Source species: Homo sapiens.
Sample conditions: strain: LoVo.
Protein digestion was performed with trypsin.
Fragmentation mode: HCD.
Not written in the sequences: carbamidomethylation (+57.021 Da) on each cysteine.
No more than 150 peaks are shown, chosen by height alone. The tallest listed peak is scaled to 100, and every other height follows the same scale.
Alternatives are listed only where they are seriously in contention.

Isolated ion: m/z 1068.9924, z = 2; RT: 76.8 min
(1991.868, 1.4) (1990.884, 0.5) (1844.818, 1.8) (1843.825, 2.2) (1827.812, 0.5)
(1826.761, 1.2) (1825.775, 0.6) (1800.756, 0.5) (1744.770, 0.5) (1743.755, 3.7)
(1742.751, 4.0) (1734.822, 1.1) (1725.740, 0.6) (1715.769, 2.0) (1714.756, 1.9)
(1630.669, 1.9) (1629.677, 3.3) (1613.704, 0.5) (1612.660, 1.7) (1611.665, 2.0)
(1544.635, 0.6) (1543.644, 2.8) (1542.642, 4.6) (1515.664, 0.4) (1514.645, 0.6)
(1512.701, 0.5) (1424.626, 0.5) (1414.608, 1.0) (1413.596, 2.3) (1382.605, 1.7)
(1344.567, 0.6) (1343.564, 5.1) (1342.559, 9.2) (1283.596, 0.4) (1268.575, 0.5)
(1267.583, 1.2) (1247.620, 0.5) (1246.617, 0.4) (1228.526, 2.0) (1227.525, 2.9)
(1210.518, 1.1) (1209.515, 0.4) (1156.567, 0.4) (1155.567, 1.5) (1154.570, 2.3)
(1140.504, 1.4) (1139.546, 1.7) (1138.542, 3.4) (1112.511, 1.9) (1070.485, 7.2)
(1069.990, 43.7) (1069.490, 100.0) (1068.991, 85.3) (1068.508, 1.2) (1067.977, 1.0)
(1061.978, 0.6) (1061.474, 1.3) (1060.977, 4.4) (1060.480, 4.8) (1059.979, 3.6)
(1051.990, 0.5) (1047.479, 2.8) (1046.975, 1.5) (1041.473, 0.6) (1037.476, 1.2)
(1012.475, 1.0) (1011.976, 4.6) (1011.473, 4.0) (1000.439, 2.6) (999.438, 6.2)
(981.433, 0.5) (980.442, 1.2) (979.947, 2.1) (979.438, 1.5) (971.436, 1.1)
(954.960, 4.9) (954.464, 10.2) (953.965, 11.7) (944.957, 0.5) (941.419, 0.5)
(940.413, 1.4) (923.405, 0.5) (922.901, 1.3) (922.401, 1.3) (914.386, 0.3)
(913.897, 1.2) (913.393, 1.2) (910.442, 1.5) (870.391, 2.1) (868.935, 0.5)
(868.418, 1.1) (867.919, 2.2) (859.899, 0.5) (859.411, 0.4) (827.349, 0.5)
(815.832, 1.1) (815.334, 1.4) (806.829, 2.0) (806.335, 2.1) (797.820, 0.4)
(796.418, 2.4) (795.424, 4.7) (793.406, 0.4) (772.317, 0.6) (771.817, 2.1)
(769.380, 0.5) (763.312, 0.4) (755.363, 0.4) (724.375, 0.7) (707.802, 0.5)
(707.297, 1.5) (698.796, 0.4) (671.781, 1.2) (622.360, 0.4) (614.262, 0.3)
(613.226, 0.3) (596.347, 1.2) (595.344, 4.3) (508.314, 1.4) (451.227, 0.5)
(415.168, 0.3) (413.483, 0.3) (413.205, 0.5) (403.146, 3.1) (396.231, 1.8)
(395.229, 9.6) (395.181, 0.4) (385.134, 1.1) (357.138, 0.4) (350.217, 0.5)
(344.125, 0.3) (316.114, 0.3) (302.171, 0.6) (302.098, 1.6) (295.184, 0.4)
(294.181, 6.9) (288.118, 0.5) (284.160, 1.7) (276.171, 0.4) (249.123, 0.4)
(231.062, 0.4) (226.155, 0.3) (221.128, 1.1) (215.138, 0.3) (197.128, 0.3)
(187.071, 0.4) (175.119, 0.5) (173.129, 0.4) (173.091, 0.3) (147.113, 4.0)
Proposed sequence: DDATPVRDEPMDAESITFK
Posterior probability: 0.99
Modifications: none | Bond coverage: 16 of 18 | Species: Homo sapiens | Precursor neutral mass: 2135.970 Da | Order not fixed by the main ion series: P5-R7
Annotation: 147.113 y1, 173.091 internal AT, 187.071 internal DA, 197.128 internal PV, 215.138 internal IT, 221.128 internal TF-28, 231.062 b2, 249.123 internal TF, 276.171 y2-18, 284.160 internal SIT-18, 288.118 internal DAT, 294.181 y2, 295.184 y2 iso1, 302.098 b3, 302.171 internal SIT, 316.114 internal DAE, 344.125 internal PMD, 385.134 b4-18, 395.229 y3, 396.231 y3 iso1, 403.146 b4, 508.314 y4, 595.344 y5, 596.347 y5 iso1, 614.262 b11^2, 671.781 b12^2, 698.796 b13-17^2, 707.297 b13^2, 707.802 b13^2 iso1, 724.375 y6, 755.363 b7, 763.312 b14-17^2, 771.817 b14^2, 772.317 b14^2 iso1, 795.424 y7, 806.335 b15-18^2, 815.334 b15^2, 815.832 b15^2 iso1, 859.411 y15-17^2, 867.919 y15^2, 868.418 y15^2 iso1, 870.391 b8, 910.442 y8, 913.393 b17-18^2, 913.897 b17-18^2 iso1, 922.401 b17^2, 922.901 b17^2 iso1, 923.405 b17^2 iso2, 944.957 y17-18^2, 953.965 y17^2, 954.464 y17^2 iso1, 954.960 y17^2 iso2, 971.436 a9, 999.438 b9, 1000.439 b9 iso1, 1011.473 y18^2, 1011.976 y18^2 iso1, 1012.475 y18^2 iso2, 1041.473 y9, 1059.979 precursor-18^2, 1060.480 precursor-18^2 iso1, 1060.977 precursor-18^2 iso2, 1061.474 precursor-18^2 iso3, 1068.991 precursor^2, 1069.490 precursor^2 iso1, 1069.990 precursor^2 iso2, 1070.485 precursor^2 iso3, 1138.542 y10, 1139.546 y10 iso1, 1209.515 b11-18, 1210.518 b11-17, 1227.525 b11, 1228.526 b11 iso1, 1267.583 y11, 1342.559 b12, 1343.564 b12 iso1, 1344.567 b12 iso2, 1382.605 y12, 1413.596 b13, 1414.608 b13 iso1, 1514.645 a14, 1542.642 b14, 1543.644 b14 iso1, 1544.635 b14 iso2, 1611.665 b15-18, 1612.660 b15-18 iso1, 1629.677 b15, 1630.669 b15 iso1, 1714.756 a16, 1715.769 a16 iso1, 1725.740 b16-17, 1734.822 y15, 1742.751 b16, 1743.755 b16 iso1, 1744.770 b16 iso2, 1825.775 b17-18, 1826.761 b17-17, 1843.825 b17, 1844.818 b17 iso1, 1990.884 b18